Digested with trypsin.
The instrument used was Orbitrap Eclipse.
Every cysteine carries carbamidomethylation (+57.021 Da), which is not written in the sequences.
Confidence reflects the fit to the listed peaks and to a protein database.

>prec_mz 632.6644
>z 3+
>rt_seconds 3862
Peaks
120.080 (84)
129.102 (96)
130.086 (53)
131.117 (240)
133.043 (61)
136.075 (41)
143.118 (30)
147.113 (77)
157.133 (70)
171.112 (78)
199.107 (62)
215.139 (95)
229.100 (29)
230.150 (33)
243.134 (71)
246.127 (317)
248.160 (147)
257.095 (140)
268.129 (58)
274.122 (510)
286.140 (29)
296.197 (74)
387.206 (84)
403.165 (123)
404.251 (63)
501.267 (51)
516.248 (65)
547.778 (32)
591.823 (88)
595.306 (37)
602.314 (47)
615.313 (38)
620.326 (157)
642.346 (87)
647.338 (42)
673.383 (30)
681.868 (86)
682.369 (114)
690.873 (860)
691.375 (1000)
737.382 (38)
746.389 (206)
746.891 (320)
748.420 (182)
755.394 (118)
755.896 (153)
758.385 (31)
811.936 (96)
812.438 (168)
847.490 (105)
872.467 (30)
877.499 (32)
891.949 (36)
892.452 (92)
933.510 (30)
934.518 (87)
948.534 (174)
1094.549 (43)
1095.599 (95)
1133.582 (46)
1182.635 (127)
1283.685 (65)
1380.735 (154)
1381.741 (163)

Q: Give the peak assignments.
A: 147.113: y1, 248.160: y2, 404.251: y4, 620.326: y6, 748.420: y7, 847.490: y8, 948.534: y9, 1095.599: y10, 1182.635: y11, 591.823: y11(2+), 1283.685: y12, 642.346: y12(2+), 1380.735: y13, 690.873: y13(2+), 755.394: y14(2+), 811.936: y15(2+), 891.949: y16(2+), 274.122: b2, 387.206: b3, 516.248: b4, 129.102: y1-H2O, 130.086: y1-NH3, 230.150: y2-H2O, 602.314: y6-H2O, 681.868: y13-H2O(2+), 746.389: y14-H2O(2+), 246.127: a2, 171.112: PT-CO internal, 199.107: PT internal, 215.139: LE-CO internal, 243.134: LE internal, 268.129: PTS-H2O internal, 286.140: PTS internal, 403.165: CLE internal, 120.080: immonium F, 133.043: immonium C(cam), 682.369: y13-H2O(2+) iso1, 691.375: y13(2+) iso1, 746.891: y14-H2O(2+) iso1, 755.896: y14(2+) iso1, 812.438: y15(2+) iso1, 1381.741: y13 iso1

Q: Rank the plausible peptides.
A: LCLEPTSFTVKSEGVTK
How sure: high
Also possible: none in contention

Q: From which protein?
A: Oxygen-evolving enhancer protein 1, chloroplastic (PSBO, P14226, Pisum sativum), residues 132 to 148; it is shared, with other genes numbering 1.